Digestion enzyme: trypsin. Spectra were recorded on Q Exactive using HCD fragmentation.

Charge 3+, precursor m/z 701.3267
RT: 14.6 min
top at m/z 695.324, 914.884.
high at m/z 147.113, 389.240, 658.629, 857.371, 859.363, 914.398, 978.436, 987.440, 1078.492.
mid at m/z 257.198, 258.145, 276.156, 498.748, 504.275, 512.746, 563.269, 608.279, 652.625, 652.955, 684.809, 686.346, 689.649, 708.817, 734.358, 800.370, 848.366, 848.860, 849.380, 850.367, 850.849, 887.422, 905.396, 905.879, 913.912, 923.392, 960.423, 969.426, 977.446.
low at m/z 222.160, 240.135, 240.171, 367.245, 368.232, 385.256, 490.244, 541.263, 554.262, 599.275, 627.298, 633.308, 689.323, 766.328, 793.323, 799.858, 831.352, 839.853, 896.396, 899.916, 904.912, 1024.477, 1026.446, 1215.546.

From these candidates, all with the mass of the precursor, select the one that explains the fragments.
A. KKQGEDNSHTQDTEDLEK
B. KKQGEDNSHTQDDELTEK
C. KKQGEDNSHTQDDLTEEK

A, which is KKQGEDNSHTQDTEDLEK. In terms of matched b and y ions, the counts are 28 for A, 24 for B and 24 for C.

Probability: 99%
Peak annotations:
| m/z | ion |
|---|---|
| 147.11 | y1+ |
| 240.17 | b2-NH3+ |
| 257.20 | b2+ |
| 258.15 | y2-H2O+ |
| 276.16 | y2+ |
| 367.25 | b3-H2O+ |
| 368.23 | b3-NH3+ |
| 385.26 | b3+ |
| 389.24 | y3+ |
| 512.75 | b9++ |
| 554.26 | b10-H2O++ |
| 563.27 | b10++ |
| 599.28 | y10-H2O++ |
| 608.28 | y10++ |
| 627.30 | b11++ |
| 633.31 | y5+ |
| 658.63 | y17+++ |
| 684.81 | b12++ |
| 686.35 | b6+ |
| 695.32 | precursor-H2O+++ |
| 708.82 | y12++ |
| 734.36 | y6+ |
| 766.33 | y13++ |
| 799.86 | b14++ |
| 848.37 | b15-H2O++ |
| 848.86 | b15-NH3++ |
| 849.38 | y7+ |
| 850.85 | y15-NH3++ |
| 857.37 | b15++ |
| 859.36 | y15++ |
| 887.42 | b8+ |
| 904.91 | b16-H2O++ |
| 905.40 | b16-NH3++ |
| 913.91 | b16++ |
| 914.88 | y16-NH3++ |
| 923.39 | y16++ |
| 960.42 | y8-NH3+ |
| 969.43 | b17-H2O++ |
| 977.45 | y8+ |
| 978.44 | b17++ |
| 987.44 | y17++ |
| 1024.48 | b9+ |
| 1078.49 | y9+ |
| 1215.55 | y10+ |